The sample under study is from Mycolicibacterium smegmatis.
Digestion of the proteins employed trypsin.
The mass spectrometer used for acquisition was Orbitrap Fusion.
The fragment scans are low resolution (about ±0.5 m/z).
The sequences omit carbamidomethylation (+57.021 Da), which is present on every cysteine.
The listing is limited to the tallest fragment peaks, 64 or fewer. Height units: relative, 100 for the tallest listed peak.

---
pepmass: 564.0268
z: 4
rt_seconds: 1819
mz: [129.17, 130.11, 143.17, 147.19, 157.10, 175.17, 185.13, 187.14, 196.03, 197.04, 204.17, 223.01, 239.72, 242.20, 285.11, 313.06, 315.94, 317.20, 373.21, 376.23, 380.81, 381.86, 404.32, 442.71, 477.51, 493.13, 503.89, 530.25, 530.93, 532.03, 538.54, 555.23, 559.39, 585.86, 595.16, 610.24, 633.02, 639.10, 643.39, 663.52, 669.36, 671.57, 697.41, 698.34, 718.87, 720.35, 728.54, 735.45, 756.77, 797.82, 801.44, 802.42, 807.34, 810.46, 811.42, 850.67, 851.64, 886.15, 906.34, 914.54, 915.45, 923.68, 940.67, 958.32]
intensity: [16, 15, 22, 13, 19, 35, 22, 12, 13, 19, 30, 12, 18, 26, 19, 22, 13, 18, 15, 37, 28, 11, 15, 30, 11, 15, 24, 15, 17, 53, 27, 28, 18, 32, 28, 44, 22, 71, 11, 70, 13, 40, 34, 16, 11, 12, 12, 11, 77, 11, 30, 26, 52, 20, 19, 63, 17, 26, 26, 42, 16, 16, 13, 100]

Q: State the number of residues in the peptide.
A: 23 residues.

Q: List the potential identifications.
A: AAVPSGASTGEHEAVELRDGGSR (99%)

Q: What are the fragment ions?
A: 175.17 [y1] | 376.23 [y4] | 380.81 [y7++] | 595.16 [y11++] | 663.52 [y12++] | 442.71 [y12+++] | 756.77 [y14++] | 807.34 [y15++] | 538.54 [y15+++] | 850.67 [y16++] | 886.15 [y17++] | 914.54 [y18++] | 610.24 [y18+++] | 958.32 [y19++] | 639.10 [y19+++] | 671.57 [y20+++] | 143.17 [b2] | 242.20 [b3] | 157.10 [y1-H2O]

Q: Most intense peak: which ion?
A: What appears at m/z 958.32 is y19++, namely the last 19 residues (SGASTGEHEAVELRDGGSR), charge 2+.

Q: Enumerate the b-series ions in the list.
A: b2 and b3.